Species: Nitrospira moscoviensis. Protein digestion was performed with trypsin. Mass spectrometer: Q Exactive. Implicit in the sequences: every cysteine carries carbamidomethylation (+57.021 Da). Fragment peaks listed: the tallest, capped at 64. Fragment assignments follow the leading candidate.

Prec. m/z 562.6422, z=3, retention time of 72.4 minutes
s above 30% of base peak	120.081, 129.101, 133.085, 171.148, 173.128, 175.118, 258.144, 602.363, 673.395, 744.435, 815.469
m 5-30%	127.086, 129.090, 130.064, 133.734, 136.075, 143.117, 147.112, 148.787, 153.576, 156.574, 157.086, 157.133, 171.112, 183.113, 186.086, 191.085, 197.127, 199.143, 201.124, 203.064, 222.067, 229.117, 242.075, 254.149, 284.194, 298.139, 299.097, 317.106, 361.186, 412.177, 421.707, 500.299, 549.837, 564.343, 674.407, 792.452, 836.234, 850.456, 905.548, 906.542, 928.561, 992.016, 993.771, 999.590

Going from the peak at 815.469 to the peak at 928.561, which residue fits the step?
The two peaks differ by 113.092; this matches leucine or isoleucine (L/I), residue mass 113.084.

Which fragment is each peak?
ion	m/z
y1 +R	175.12
y3 +AD	361.19
y5 +LK	602.36
y6 +A	673.40
y7 +A	744.44
y8 +A	815.47
y9 +L	928.56
y10 +A	999.59
y10 2+	500.30
y11 2+ +V	549.84
b4	317.11
b4-H2O	299.10
b5-H2O	412.18
SAV internal	258.14
VAL internal	284.19

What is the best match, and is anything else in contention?
GGSDLSAVALAAALKADR
Conf.: 0.99

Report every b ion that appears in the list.
b4.